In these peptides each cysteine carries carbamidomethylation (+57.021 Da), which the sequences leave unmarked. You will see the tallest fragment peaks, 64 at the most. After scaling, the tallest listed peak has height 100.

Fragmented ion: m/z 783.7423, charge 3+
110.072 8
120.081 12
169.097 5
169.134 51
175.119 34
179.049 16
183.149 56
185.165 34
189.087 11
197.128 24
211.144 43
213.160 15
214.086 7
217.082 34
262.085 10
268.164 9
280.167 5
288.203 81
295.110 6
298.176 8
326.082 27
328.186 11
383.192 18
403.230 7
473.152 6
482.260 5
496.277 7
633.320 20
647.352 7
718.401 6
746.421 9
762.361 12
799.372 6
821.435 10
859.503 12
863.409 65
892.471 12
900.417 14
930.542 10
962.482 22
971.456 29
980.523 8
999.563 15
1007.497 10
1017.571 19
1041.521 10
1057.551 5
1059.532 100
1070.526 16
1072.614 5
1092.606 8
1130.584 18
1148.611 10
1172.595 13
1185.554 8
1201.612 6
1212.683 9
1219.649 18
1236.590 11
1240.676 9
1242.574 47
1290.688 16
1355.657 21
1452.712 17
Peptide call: VLDAPIHLASMAAPVTETEDLR [99%]
Mods: none | Explained intensity: 63% | Backbone bonds with an ion: 17 of 21 | Precursor neutral mass: 2348.205 Da | Order not fixed by the main ion series: V1-L2, A4-P5, I6-H7, T18-E19
Interpreted peaks:
110.072 8 immonium H
120.081 12 n/a
169.097 5 int. AP
169.134 51 int. PV-CO
175.119 34 y1
179.049 16 n/a
183.149 56 int. PI-CO
185.165 34 a2
189.087 11 n/a
197.128 24 int. PV
211.144 43 int. PI
213.160 15 b2
214.086 7 n/a
217.082 34 n/a
262.085 10 n/a
268.164 9 int. APV
280.167 5 int. PVT-H2O
288.203 81 y2
295.110 6 n/a
298.176 8 int. PVT
326.082 27 n/a
328.186 11 b3
383.192 18 n/a
403.230 7 y3
473.152 6 n/a
482.260 5 n/a
496.277 7 b5
633.320 20 y5
647.352 7 n/a
718.401 6 n/a
746.421 9 b7
762.361 12 y6
799.372 6 n/a
821.435 10 n/a
859.503 12 b8
863.409 65 y7
892.471 12 n/a
900.417 14 n/a
930.542 10 b9
962.482 22 y8
971.456 29 n/a
980.523 8 n/a
999.563 15 b10-H2O
1007.497 10 n/a
1017.571 19 b10
1041.521 10 y9-H2O
1057.551 5 n/a
1059.532 100 y9
1070.526 16 n/a
1072.614 5 n/a
1092.606 8 n/a
1130.584 18 n/a
1148.611 10 b11
1172.595 13 n/a
1185.554 8 n/a
1201.612 6 y11
1212.683 9 n/a
1219.649 18 b12
1236.590 11 n/a
1240.676 9 n/a
1242.574 47 n/a
1290.688 16 b13
1355.657 21 n/a
1452.712 17 n/a

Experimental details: Species listed for the study: Spodoptera frugiperda and Trichoplusia ni. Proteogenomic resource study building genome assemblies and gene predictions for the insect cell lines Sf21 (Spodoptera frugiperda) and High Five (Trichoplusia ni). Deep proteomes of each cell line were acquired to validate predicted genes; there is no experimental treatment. The protease here was trypsin. Note that fragments of known charge are reported as if singly charged.